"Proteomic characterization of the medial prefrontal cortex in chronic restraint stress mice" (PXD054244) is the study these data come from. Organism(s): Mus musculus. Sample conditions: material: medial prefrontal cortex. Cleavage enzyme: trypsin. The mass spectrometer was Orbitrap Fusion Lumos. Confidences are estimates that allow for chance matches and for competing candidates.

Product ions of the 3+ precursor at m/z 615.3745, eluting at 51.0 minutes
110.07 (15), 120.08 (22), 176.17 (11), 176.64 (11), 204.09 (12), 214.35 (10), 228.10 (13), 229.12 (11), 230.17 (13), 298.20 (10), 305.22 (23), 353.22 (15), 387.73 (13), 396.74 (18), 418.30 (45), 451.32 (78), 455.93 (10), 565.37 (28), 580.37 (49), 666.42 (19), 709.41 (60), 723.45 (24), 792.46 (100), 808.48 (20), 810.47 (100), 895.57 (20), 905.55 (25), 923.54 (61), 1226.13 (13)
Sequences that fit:
  [TMTpro]-IFTGSLLVEEK[TMTpro]	very high
Modified residues: a TMTpro tag on the N-terminus and a TMTpro tag on K11; Theoretical neutral mass: 1843.0952 Da; Precursor error: +3.5 ppm; Share of listed intensity explained: 71%; Cleavages seen: 9 of 10; Organism: Mus musculus
Peak assignments:
451.32 y1
580.37 y2
709.41 y3
808.48 y4
418.30 b1
565.37 b2
666.42 b3
723.45 b4
810.47 b5
792.46 b5-H2O
905.55 b6-H2O
229.12 int. VE
120.08 immonium F
305.22 tag ion